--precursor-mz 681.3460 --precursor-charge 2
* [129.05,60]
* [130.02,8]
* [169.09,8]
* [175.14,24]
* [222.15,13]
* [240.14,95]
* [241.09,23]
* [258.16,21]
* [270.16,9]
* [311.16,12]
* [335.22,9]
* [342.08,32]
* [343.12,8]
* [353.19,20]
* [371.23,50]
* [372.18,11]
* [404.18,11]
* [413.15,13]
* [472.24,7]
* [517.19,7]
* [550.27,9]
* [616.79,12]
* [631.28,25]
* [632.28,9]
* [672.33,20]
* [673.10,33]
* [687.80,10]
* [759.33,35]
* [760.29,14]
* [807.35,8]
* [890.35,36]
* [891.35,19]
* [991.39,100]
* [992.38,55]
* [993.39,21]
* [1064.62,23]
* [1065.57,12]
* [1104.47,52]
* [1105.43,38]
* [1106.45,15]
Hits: {"EKLTMQNLNDR": "50%", "EKITMQNLNDR": "50%"}
These differ only by I and L, which have the same mass.
Observed mass: 1360.677 Da
Explained peaks, taking the likeliest candidate:
m/z 175.14: y1
m/z 240.14: b2-H2O
m/z 258.16: b2
m/z 353.19: b3-H2O
m/z 371.23: b3
m/z 372.18: b3 13C
m/z 404.18: y3
m/z 472.24: b4
m/z 517.19: y4
m/z 616.79: y10(2+)
m/z 631.28: y5
m/z 632.28: y5 13C
m/z 672.33: precursor-H2O(2+)
m/z 759.33: y6
m/z 760.29: y6 13C
m/z 890.35: y7
m/z 891.35: y7 13C
m/z 991.39: y8
m/z 992.38: y8 13C
m/z 1104.47: y9
m/z 1105.43: y9 13C

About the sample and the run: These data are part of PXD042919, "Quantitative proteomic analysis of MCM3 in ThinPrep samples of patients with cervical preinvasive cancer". organism=Homo sapiens. Pilot clinical proteomics study testing whether proteins measured in residual ThinPrep cervical cytology samples (notably MCM3 and EVPL) can discriminate women with no lesion (NILM), ASC-US and low-grade lesion or worse (≥LSIL). These runs are the label-free DDA shotgun analyses of individual patient ThinPrep samples, measured in monthly batches on two Orbitrap instruments; targeted PRM was used for quantification. Experimental condition: material: cervical cytology cells (ThinPrep liquid-based sample); method: Orbitrap Fusion Lumos, DDA. Proteolysis was carried out with trypsin. Fragments were measured at unit resolution, so match them within 0.5 m/z.